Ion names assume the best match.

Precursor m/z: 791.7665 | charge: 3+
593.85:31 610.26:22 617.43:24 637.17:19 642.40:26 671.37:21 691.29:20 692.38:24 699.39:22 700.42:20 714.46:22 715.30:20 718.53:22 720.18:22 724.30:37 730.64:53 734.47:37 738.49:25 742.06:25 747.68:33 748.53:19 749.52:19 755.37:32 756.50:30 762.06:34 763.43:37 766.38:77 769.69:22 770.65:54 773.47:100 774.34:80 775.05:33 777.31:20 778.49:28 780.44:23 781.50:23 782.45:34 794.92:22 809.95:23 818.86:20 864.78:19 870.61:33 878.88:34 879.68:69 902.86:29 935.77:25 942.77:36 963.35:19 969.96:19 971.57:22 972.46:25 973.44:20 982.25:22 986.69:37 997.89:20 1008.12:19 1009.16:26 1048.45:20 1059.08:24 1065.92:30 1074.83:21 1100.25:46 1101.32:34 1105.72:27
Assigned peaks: 699.39 = y6; 1105.72 = y10; 878.88 = y16++; 935.77 = y17++ +L; 1065.92 = y19++ +FL; 617.43 = b6; 714.46 = b7 +P; 1008.12 = b19++; 1100.25 = b21++ +AL
Likeliest peptide: TAAFLLPILSQIYADGPGE(cam)ALR - 25% / TAAFLLPILSQIYAD(cam)GPGEALR - 20% / (cam)-TAAFLLPILSQIYADGPGEALR - 5%
The doubt is over which residue is modified.

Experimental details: The sample was sourced from Rattus norvegicus. Experimental condition: strain: A10 (ATCC CRL-1476); material: aortic vascular smooth muscle cells; medium: high glucose DMEM with 10% fetal bovine serum; treatment: rabbit serum control pull-down; extract: immunoprecipitate eluate. The digest was prepared with trypsin. Instrument: LTQ Orbitrap Elite, CID. Expect fragment mass errors of up to 0.5 m/z.